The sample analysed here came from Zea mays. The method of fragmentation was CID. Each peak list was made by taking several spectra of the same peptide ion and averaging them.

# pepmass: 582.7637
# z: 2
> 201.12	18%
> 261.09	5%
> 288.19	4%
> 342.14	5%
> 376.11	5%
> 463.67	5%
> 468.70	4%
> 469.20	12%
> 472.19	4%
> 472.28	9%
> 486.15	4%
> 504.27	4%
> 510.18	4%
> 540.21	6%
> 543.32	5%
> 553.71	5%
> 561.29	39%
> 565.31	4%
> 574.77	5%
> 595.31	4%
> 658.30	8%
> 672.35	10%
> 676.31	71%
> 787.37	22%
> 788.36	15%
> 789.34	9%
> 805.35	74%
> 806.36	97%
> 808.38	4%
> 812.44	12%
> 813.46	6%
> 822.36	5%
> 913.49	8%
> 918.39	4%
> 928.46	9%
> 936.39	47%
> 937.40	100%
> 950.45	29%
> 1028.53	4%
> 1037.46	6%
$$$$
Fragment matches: {"y2 +LR": 288.19, "y4 +SE": 504.27, "y5 +G": 561.29, "y6 +D": 676.31, "y7 +E": 805.35, "y8 +M": 936.39, "y8^2+": 468.70, "y6-H2O": 658.30, "y8-H2O": 918.39, "b3-H2O": 342.14, "a2": 201.12, "int MED": 376.11}
Candidates, best first:
1. EVMEDGSELR | 99%
Elemental formula: C46H77N13O20S | Explained intensity: 41% | Order taken from the database: E1-V2, S7-E8, L9-R10